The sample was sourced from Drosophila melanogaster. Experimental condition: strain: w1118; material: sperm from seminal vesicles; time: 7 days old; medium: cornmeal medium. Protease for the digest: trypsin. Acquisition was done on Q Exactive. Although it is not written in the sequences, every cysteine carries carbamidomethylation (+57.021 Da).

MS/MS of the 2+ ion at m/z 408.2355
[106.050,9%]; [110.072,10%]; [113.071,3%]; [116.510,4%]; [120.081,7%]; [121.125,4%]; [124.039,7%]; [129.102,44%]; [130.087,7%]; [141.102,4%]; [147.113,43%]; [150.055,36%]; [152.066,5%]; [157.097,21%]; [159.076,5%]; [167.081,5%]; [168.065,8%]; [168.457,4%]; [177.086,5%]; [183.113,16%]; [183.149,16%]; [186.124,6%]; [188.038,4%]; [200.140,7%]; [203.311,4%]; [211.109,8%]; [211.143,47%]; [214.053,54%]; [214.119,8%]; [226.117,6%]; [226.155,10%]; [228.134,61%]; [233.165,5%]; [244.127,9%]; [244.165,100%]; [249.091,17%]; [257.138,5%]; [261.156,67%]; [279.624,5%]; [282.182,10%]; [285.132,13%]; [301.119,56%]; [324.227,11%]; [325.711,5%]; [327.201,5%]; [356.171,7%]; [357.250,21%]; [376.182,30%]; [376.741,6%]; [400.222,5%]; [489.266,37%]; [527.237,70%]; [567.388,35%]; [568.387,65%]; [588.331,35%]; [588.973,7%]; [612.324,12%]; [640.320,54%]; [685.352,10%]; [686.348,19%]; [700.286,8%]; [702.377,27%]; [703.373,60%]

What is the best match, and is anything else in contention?
INVLDNK
Match probability: 99%
Alternatives: none close

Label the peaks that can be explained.
- y1-H2O, 129.102
- y1-NH3, 130.087
- y1, 147.113
- a2, 200.140
- b2-NH3, 211.109
- b2, 228.134
- y2-NH3, 244.127
- y2, 261.156
- b3, 327.201
- y3, 376.182
- y4, 489.266
- y5, 588.331
- y6-NH3, 685.352
- y6, 702.377

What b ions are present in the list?
b2 and b3.